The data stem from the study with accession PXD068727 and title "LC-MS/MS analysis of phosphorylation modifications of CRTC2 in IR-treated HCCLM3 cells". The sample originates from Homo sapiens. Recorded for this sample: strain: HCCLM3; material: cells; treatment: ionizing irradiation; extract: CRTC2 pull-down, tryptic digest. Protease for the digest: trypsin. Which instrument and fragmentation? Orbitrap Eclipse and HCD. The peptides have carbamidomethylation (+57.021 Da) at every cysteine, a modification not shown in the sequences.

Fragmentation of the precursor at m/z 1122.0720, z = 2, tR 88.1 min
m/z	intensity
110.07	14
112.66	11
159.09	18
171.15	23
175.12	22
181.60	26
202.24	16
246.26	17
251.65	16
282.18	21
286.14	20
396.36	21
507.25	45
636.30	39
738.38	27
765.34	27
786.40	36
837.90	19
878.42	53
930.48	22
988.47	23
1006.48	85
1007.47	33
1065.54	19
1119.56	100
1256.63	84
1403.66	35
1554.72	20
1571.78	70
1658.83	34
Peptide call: VVGESLSPAFHLQLEESTGSR (99%)
Modifications: none | Precursor mass error: +2.9 ppm | Share of listed intensity explained: 68% | Cleavages seen: 10 of 20 | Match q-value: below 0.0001 | Protein: Serine palmitoyltransferase 1 (SPTLC1, O15269) | Species: Homo sapiens | Precursor neutral mass: 2242.129 Da | Stretches of unproven order: V1-L6, P8-F10, S17-S20
Labelled peaks: {"1119.56": "y10", "1006.48": "y9", "1256.63": "y11", "1571.78": "y14", "878.42": "y8", "507.25": "y5", "636.30": "y6", "786.40": "y14^2", "1658.83": "y15", "765.34": "y7", "171.15": "a2", "988.47": "y9-18", "175.12": "y1", "286.14": "internal VGE", "110.07": "imm(H)"}